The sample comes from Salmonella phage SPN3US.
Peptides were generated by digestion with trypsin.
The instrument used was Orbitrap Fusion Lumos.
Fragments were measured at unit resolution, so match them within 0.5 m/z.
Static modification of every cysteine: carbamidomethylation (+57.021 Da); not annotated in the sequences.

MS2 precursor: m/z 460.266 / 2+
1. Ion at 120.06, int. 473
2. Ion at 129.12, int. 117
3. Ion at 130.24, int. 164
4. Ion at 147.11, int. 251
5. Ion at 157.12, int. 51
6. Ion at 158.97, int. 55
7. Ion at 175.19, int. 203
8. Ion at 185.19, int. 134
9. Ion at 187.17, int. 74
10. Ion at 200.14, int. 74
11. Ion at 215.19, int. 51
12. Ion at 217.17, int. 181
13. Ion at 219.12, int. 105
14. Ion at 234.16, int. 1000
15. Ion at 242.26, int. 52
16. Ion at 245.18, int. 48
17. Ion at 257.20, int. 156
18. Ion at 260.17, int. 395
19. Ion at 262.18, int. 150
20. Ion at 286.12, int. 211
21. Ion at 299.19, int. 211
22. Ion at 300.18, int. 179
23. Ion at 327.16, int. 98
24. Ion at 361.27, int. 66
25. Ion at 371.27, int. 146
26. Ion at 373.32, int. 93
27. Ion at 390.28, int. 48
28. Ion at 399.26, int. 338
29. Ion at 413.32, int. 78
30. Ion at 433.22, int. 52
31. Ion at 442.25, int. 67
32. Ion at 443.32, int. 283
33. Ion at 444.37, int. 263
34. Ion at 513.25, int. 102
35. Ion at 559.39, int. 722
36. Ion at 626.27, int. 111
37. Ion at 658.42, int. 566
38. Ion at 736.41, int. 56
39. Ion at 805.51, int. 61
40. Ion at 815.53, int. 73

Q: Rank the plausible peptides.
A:
1. NFVDAIIK - 99%

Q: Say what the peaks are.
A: 234.16 = a2 | 559.39 = y5 | 658.42 = y6 | 120.06 = Imm-F | 260.17 = y2 | 444.37 = y4 | 147.11 = y1 | 262.18 = b2 | 129.12 = y1-H2O | 373.32 = y3 | 361.27 = b3 | 805.51 = y7 | 242.26 = y2-H2O | 245.18 = b2-NH3

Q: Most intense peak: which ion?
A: Ion: a2. m/z: 234.16. Corresponds to the first 2 residues (NF), charge 1+, minus CO.

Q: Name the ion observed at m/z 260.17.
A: The ion y2 gives the peak at m/z 260.17; it corresponds to the last 2 residues (IK), charge 1+.

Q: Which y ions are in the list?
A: y1, y2, y3, y4, y5, y6 and y7.

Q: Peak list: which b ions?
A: b2 and b3.